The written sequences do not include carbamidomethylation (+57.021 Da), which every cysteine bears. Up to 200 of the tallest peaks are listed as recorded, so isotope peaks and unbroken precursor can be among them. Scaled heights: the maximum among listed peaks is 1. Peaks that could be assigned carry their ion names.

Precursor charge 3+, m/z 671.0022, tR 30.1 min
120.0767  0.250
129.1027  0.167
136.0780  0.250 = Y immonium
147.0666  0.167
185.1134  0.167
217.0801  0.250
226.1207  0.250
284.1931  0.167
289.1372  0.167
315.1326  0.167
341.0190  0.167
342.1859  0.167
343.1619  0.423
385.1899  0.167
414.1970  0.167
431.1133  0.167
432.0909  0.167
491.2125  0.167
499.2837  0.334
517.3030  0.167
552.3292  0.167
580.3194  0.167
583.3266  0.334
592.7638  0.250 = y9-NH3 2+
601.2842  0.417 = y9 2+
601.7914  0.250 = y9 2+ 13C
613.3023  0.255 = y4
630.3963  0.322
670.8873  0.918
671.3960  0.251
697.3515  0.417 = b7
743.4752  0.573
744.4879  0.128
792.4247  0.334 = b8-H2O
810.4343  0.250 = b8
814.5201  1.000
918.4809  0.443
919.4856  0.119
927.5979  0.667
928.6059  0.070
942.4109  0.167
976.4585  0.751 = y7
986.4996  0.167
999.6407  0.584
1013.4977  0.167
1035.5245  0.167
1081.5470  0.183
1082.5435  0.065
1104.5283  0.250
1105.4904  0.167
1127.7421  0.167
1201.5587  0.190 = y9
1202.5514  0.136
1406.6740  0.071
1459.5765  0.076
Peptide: NPVVTADLPQFESQFYR 90%
Modifications: none
Elemental formula: C92H135N23O28
Explained intensity: 23%
Bond coverage: 4 of 16
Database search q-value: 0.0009
Observed mass: 2009.985 Da
Order taken from the database: N1-D7, P9-Q10, F11-S13, Q14-R17

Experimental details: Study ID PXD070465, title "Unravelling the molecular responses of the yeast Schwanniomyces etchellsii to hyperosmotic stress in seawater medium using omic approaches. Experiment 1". Experimental condition: organism: Schwanniomyces etchellsii; strain: CECT 11406; material: yeast cells. Enzymatic digestion was performed using trypsin. Mass spectrometer: TripleTOF 6600+.